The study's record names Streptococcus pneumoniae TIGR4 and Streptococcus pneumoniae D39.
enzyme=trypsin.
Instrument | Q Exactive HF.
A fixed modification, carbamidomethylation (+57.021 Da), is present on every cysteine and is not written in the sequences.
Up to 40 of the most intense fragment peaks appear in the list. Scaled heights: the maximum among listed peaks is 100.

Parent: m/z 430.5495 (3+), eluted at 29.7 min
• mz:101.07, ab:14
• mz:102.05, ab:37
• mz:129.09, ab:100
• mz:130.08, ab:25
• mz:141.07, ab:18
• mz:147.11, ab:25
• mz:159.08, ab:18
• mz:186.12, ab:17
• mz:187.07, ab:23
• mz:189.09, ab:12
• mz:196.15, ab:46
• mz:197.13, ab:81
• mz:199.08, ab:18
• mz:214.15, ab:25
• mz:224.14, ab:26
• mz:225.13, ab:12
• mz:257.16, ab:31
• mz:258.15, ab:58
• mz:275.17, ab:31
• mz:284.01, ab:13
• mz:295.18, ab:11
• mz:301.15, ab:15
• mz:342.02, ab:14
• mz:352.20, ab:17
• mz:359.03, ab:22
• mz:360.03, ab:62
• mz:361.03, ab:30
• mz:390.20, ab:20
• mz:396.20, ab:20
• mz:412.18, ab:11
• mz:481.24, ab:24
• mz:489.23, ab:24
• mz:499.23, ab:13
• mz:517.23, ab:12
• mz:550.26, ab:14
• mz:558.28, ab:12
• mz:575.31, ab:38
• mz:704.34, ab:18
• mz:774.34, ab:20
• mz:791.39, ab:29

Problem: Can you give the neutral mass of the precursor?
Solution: (m/z − 1.00728) × 3 = 1288.627 Da.

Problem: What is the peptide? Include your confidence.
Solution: QLAGESEGKDQK (secure, 99%)

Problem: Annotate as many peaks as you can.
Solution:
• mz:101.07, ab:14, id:a(1)
• mz:102.05, ab:37, id:Imm-E
• mz:129.09, ab:100, id:none
• mz:130.08, ab:25, id:none
• mz:141.07, ab:18, id:none
• mz:147.11, ab:25, id:y(1)
• mz:159.08, ab:18, id:none
• mz:186.12, ab:17, id:none
• mz:187.07, ab:23, id:none
• mz:189.09, ab:12, id:none
• mz:196.15, ab:46, id:none
• mz:197.13, ab:81, id:none
• mz:199.08, ab:18, id:none
• mz:214.15, ab:25, id:a(2)
• mz:224.14, ab:26, id:b(2)-18
• mz:225.13, ab:12, id:b(2)-17
• mz:257.16, ab:31, id:y(2)-18
• mz:258.15, ab:58, id:y(2)-17
• mz:275.17, ab:31, id:y(2)
• mz:284.01, ab:13, id:none
• mz:295.18, ab:11, id:b(3)-18
• mz:301.15, ab:15, id:internal GKD
• mz:342.02, ab:14, id:none
• mz:352.20, ab:17, id:b(4)-18
• mz:359.03, ab:22, id:none
• mz:360.03, ab:62, id:none
• mz:361.03, ab:30, id:none
• mz:390.20, ab:20, id:y(3)
• mz:396.20, ab:20, id:y(7)^2
• mz:412.18, ab:11, id:none
• mz:481.24, ab:24, id:b(5)-18
• mz:489.23, ab:24, id:y(9)^2
• mz:499.23, ab:13, id:b(10)-18^2
• mz:517.23, ab:12, id:none
• mz:550.26, ab:14, id:none
• mz:558.28, ab:12, id:y(5)-17
• mz:575.31, ab:38, id:y(5)
• mz:704.34, ab:18, id:none
• mz:774.34, ab:20, id:none
• mz:791.39, ab:29, id:y(7)